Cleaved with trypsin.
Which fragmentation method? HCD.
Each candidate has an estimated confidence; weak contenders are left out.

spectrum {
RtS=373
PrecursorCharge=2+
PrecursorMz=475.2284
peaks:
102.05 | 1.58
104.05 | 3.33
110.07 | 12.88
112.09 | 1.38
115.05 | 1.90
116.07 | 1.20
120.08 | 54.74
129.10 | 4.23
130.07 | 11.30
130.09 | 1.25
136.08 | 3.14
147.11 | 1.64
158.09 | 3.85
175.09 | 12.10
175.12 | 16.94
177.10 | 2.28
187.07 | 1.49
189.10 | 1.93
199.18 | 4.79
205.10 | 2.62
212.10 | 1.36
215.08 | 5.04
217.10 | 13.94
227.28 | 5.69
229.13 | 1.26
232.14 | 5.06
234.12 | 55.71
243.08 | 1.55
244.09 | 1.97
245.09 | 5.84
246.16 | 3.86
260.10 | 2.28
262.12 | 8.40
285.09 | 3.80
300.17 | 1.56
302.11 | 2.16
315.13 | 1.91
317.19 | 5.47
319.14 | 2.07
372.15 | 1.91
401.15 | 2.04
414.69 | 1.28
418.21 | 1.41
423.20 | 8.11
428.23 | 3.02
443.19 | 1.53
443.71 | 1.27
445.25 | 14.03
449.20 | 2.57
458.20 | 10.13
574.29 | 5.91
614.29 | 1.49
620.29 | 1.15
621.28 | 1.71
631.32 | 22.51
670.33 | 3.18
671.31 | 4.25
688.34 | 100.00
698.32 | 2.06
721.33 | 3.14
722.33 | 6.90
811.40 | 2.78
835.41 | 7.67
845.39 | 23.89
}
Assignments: y1 +R 175.12, y2 +A 246.16, y3 +A 317.19, y4 +Q 445.25, y5 +E 574.29, y6 +G 631.32, y7 +G 688.34, y8 +F 835.41, y8²⁺ 418.21, b2 +NF 262.12, b3 +G 319.14, y1-NH3 158.09, y2-NH3 229.13, y3-NH3 300.17, y4-NH3 428.23, y6-NH3 614.29, y7-H2O 670.33, y7-NH3 671.31, b2-NH3 245.09, b3-NH3 302.11, a2 234.12, internal-GG 115.05, internal-FG-CO 177.10, internal-GE 187.07, internal-FG 205.10, internal-GGE 244.09, internal-GEQ 315.13, internal-GGEQ 372.15, E immonium 102.05, R-NH3 immonium 112.09, F immonium 120.08
Best candidate: NFGGEQAAR, probability 0.99
PTMs: none | Calculated monoisotopic mass: 948.4413 Da | Backbone bonds with an ion: 8 of 8